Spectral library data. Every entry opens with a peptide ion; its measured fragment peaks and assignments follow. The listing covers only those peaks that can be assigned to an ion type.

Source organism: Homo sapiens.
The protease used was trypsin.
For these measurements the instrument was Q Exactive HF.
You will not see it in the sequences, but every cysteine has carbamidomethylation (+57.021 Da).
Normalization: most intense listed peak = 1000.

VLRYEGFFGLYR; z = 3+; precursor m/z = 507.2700
> 120.081|1000 = immonium F
> 136.076|156 = immonium Y
> 175.119|72 = y1+
> 321.156|58 = y2-NH3+
> 338.182|76 = y2+
> 369.261|47 = b3+
> 655.356|255 = y5+
> 710.875|46 = y11++
> 718.387|269 = b6+
> 837.457|264 = a7+
> 865.454|190 = b7+
P(correct): 90%

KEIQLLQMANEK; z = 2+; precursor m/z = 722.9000
> 101.108|98 = a1+
> 129.103|1000 = y1-H2O+
> 147.113|434 = y1+
> 240.134|374 = b2-H2O+
> 258.145|145 = b2+
> 355.234|113 = internal-IQL
> 592.277|139 = y5+
> 720.342|123 = y6+
> 833.413|383 = y7+
> 946.503|143 = y8+
P(correct): 90%